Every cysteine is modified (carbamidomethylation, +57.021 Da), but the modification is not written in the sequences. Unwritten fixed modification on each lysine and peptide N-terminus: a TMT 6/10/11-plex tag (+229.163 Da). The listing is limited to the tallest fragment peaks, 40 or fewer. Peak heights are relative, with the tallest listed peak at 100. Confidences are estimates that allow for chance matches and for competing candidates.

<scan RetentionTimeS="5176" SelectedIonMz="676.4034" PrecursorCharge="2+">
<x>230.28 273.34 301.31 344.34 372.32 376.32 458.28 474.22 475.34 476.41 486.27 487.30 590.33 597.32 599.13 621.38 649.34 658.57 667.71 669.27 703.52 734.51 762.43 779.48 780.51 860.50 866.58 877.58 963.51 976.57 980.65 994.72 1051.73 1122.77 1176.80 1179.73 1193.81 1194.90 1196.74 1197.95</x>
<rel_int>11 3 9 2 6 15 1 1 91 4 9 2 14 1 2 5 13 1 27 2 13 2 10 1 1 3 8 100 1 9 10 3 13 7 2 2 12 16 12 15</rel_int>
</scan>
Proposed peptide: AANYLDVK
ID confidence: 99%
Next best: none
Modifications: only the fixed ones | Matched intensity: 79% | Cleavages seen: 7 of 7 | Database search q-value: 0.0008 | Observed mass: 1350.792 Da | Peptide ends: one end was not made by the enzyme | Order taken from the database: none
Fragment annotation:
* 273.34 = a(1)
* 301.31 = b(1)
* 344.34 = a(2)
* 372.32 = b(2)
* 376.32 = y(1)
* 475.34 = y(2)
* 476.41 = y(2) M+1
* 486.27 = b(3)
* 487.30 = b(3) M+1
* 590.33 = y(3)
* 621.38 = a(4)
* 649.34 = b(4)
* 667.71 = precursor-H2O++
* 703.52 = y(4)
* 762.43 = b(5)
* 860.50 = b(6)-NH3
* 866.58 = y(5)
* 877.58 = b(6)
* 976.57 = b(7)
* 980.65 = y(6)
* 1051.73 = y(7)

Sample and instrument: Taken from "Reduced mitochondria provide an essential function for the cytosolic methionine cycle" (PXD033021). Taxon: Paratrimastix pyriformis. Recorded for this sample: material: cells; tmt channels: differential centrifugation subcellular fractions (LOPIT). Protease used: trypsin. Precursors were fragmented using CID; instrument: Orbitrap Fusion. Fragment masses are of low resolution, good to about 0.5 m/z.